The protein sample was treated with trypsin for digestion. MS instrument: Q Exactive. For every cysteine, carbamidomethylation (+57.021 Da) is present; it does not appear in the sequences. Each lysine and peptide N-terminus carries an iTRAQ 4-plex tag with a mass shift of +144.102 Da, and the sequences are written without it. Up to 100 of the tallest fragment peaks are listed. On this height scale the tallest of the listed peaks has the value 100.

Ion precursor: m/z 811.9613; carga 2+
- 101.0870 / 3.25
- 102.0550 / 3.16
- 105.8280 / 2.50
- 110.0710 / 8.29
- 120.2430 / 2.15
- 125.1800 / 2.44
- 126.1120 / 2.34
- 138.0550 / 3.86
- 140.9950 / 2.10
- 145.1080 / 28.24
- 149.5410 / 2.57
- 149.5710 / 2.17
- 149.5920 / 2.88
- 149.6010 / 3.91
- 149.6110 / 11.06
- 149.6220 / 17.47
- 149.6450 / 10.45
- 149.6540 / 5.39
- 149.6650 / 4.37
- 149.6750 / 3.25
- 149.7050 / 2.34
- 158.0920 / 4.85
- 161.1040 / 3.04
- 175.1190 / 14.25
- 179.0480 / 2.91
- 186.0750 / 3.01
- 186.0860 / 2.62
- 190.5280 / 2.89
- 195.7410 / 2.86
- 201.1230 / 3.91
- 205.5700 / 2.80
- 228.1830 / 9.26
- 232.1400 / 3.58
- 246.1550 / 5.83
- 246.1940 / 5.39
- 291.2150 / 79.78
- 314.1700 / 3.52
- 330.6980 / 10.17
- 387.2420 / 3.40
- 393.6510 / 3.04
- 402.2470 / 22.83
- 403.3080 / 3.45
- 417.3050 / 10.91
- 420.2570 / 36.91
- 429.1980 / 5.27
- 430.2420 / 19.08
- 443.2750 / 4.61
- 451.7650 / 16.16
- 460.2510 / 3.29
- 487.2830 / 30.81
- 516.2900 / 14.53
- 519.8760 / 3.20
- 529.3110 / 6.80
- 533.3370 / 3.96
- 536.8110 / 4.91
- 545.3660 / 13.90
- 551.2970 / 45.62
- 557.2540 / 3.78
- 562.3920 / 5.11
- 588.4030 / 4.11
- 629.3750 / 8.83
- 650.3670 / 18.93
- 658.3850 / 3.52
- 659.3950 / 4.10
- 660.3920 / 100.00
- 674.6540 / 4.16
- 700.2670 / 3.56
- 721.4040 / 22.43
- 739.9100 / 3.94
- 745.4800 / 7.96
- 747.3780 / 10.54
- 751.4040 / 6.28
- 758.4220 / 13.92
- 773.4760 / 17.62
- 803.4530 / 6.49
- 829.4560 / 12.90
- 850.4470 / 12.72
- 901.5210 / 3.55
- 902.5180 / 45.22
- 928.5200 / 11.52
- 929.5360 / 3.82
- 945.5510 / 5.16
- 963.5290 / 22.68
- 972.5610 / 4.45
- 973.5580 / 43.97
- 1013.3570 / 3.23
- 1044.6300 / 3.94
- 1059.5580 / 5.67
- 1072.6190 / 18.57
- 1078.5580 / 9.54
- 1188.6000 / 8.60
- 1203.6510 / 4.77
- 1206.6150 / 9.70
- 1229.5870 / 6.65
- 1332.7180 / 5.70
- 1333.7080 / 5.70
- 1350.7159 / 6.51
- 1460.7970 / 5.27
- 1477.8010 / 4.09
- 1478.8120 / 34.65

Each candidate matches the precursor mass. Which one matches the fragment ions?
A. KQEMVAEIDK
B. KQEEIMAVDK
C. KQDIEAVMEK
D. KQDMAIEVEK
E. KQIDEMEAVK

The answer is KQDIEAVMEK, option C.

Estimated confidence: 99%
Fragment annotation:
  102.0550 imm. E
  145.1080 tag ion
  291.2150 y1
  314.1700 internal IEA
  402.2470 y2-H2O
  417.3050 b1
  420.2570 y2
  429.1980 internal DIEA
  451.7650 b5^2+
  487.2830 b6^2+
  536.8110 b7^2+
  545.3660 b2
  551.2970 y3
  650.3670 y4
  660.3920 b3
  721.4040 y5
  745.4800 a4
  773.4760 b4
  803.4530 prec-NH3^2+
  850.4470 y6
  902.5180 b5
  963.5290 y7
  973.5580 b6
  1044.6300 a7
  1072.6190 b7
  1078.5580 y8
  1188.6000 y9-H2O
  1206.6150 y9
  1332.7180 b9